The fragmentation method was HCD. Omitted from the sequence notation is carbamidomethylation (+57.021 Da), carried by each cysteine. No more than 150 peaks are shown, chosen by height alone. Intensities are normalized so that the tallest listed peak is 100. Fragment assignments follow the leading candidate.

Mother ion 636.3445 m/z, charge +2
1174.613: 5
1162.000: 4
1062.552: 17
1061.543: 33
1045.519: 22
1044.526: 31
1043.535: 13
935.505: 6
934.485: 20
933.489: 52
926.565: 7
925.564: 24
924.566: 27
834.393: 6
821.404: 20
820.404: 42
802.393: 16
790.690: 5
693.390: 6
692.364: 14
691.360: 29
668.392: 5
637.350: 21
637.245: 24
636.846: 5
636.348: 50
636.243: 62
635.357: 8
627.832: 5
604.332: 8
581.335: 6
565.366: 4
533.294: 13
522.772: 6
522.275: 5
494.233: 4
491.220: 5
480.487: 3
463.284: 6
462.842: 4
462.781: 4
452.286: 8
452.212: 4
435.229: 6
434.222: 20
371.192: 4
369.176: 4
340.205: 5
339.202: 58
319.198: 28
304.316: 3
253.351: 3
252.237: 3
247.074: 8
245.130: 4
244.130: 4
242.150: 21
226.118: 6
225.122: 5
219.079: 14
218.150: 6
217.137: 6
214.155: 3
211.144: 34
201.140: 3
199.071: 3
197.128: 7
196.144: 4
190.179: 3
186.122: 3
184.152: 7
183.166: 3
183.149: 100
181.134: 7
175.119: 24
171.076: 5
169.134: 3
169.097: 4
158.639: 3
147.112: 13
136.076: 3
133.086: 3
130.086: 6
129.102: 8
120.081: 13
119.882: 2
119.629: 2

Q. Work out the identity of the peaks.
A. y1+ +K 147.11, y2+ +A 218.15, y3+ +T 319.20, y4+ +D 434.22, y5+ +V 533.29, y6+ +A 604.33, y7+ +S 691.36, y8+ +E 820.40, y9+ +L 933.49, y10+ +Q 1061.54, b2+ +PI 211.14, b3+ +Q 339.20, b4+ +L 452.29, b5+ +E 581.34, y1-H2O+ 129.10, y1-NH3+ 130.09, y8-H2O+ 802.39, y10-H2O+ 1043.54, y10-NH3+ 1044.53, y10-H2O++ 522.28, a2+ 183.15, parent-NH3++ 627.83, parent++ 636.35, IQ-CO internal 214.16, IQ internal 242.15, QLE internal 371.19, a2+ M+1 184.15, b3+ M+1 340.21, y4+ M+1 435.23, y10-H2O++ M+1 522.77, parent++ M+1 636.85, y7+ M+1 692.36, y8+ M+1 821.40, y9+ M+1 934.49, y10+ M+1 1062.55

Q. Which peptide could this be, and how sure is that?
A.
1) PIQLESAVDTAK, very high